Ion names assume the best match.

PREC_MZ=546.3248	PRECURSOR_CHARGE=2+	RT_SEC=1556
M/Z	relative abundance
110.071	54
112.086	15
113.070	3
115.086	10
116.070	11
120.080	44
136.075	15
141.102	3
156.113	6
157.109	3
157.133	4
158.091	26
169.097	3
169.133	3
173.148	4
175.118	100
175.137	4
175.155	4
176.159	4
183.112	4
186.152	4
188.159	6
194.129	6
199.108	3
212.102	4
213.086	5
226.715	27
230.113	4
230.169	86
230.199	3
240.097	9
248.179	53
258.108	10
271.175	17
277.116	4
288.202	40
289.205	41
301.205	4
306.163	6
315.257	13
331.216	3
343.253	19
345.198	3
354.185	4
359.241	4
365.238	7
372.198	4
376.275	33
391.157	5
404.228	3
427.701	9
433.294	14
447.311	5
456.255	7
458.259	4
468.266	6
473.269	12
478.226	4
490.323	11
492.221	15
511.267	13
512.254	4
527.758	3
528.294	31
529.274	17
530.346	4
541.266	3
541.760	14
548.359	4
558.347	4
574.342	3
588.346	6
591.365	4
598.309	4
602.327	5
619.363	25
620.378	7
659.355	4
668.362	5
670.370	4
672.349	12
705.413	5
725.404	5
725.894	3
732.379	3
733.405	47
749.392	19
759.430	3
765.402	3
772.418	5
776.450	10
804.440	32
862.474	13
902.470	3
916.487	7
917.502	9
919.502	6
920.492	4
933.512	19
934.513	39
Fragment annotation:
- 175.118: y_1
- 288.202: y_2
- 359.241: y_3
- 602.327: y_5
- 749.392: y_6
- 343.253: b_1
- 490.323: b_2
- 619.363: b_3
- 733.405: b_4
- 804.440: b_5
- 157.109: y_1-H2O
- 158.091: y_1-NH3
- 271.175: y_2-NH3
- 456.255: y_4-NH3
- 315.257: a_1
- 591.365: a_3
- 705.413: a_4
- 776.450: a_5
- 391.157: int FEN
- 112.086: immonium R-NH3
- 120.080: immonium F
- 230.169: cleaved tag
Top hit: (+229.16)-LFENALR, probability 0.90
Modifications: a TMT 6/10/11-plex tag on the N-terminus; Precursor mass error: +1.2 ppm; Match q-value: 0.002

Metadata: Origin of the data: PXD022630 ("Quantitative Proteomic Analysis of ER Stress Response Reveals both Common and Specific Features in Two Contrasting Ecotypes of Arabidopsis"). The material is from Arabidopsis thaliana. Recorded for this sample: material: whole seedlings. Protein digestion was performed with trypsin. Fragment spectra were generated by HCD and measured on Q Exactive.